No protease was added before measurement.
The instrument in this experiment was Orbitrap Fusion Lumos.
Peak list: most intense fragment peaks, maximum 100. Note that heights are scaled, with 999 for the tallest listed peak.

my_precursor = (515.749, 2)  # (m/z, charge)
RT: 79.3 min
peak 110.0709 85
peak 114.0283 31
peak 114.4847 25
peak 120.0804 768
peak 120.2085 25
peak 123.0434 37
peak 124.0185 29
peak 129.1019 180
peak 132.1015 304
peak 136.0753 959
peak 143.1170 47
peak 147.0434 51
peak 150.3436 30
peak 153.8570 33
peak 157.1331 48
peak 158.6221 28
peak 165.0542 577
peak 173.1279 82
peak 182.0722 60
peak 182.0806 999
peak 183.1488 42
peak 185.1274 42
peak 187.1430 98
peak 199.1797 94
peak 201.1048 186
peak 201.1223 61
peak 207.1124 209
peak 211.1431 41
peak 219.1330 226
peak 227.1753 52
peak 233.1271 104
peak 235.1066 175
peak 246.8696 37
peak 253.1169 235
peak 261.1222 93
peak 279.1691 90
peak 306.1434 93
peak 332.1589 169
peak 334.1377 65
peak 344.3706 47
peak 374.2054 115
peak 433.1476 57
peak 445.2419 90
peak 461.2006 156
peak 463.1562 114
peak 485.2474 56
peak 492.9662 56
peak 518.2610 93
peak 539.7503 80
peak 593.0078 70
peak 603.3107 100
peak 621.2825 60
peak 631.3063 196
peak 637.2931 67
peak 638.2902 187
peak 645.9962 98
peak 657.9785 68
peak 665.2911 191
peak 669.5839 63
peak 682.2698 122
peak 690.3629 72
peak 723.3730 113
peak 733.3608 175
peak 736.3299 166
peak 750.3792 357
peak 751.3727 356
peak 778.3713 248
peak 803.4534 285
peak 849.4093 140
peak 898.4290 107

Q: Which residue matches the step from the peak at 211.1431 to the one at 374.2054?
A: The spacing comes out at 163.0623. That corresponds to tyrosine (Y), residue mass 163.0633.

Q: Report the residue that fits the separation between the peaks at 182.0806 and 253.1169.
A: Observed 71.0363, residue mass 71.0371, matched to alanine (A).

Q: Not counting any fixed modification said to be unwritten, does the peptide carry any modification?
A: Nope.

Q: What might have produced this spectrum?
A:
  LPYAEGFAY (prob. 0.99)

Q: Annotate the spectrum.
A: 182.08 is y1; 253.12 is y2; 211.14 is b2; 374.21 is b3; 445.24 is b4; 631.31 is b6; 778.37 is b7; 849.41 is b8; 235.11 is y2-H2O; 183.15 is a2; 603.31 is a6; 750.38 is a7; 332.16 is int PYA; 334.14 is int EGF; 461.20 is int PYAE; 665.29 is int PYAEGF; 120.08 is imm(F); 136.08 is imm(Y)

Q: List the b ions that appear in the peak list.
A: b2, b3, b4, b6, b7 and b8.

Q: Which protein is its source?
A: ETS translocation variant 5 (ETV5, P41161, Homo sapiens), residues 502 to 510.

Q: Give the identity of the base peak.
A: At m/z 182.0806 the ion is y1, which denotes the last residue (Y), charge 1+.

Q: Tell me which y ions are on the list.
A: y1 and y2.